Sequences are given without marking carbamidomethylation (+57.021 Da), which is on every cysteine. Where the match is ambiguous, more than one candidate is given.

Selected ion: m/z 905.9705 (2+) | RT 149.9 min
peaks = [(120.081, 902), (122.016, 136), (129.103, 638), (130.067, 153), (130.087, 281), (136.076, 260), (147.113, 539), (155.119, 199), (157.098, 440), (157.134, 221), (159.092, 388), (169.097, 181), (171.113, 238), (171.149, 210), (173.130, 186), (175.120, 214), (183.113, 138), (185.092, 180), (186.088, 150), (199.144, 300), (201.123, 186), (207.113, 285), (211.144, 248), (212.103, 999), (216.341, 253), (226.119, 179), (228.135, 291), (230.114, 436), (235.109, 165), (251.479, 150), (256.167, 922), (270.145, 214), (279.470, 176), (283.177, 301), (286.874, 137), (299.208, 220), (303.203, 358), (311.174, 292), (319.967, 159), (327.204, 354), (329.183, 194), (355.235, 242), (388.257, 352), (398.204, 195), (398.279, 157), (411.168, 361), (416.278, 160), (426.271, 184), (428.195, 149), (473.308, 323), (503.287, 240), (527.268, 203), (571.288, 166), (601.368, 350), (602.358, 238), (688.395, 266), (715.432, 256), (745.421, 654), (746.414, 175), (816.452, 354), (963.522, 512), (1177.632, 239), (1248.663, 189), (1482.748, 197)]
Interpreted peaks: y1 +K (147.113), y3 +GV (303.203), y5 +GL (473.308), y7 +GA (601.368), y8 +S (688.395), y9 +G (745.421), y10 +A (816.452), y11 +F (963.522), y13 +DV (1177.632), y14 +A (1248.663), y16 +SF (1482.748), b3 +GAT (230.114), b4 +V (329.183), y1-H2O (129.103), y1-NH3 (130.087), y4-H2O (398.279), b3-H2O (212.103), b4-H2O (311.174), b5-H2O (398.204), internal GAG (186.088), internal GLG (228.135), internal GLGV (327.204), imm(F) (120.081)
ID: GATVSFADVFAGSGAGLGVK
Confidence in the match: very high
Alternative assignments: nothing close
Formula: C81H127N21O26
Precursor mass error: +0.2 ppm
Matched intensity: 48%
Protein: Flagellar hook protein FlgE (flgE, B4EYN6)
Protein positions: 34-53
Taxon: Proteus mirabilis
Precursor neutral mass: 1809.926 Da
Probable co-eluting peptide: GVVVAIDKDVVLVDAGLK, 2+, precursor 905.54. Ions: b2 (157.098), b3 (256.167), b4 (355.235), y4 (388.257), b5 (426.271), y5 (503.287), y7 (715.432)

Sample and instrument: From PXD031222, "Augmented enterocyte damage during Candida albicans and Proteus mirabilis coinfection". Species in the dataset: Candida albicans and Proteus mirabilis HI4320. Conditions of this sample: strain: HI4320; medium: KBM cell culture medium; treatment: none (unconditioned medium); time: 5 h. The digest was prepared with trypsin. The mass spectrometer was Q Exactive HF.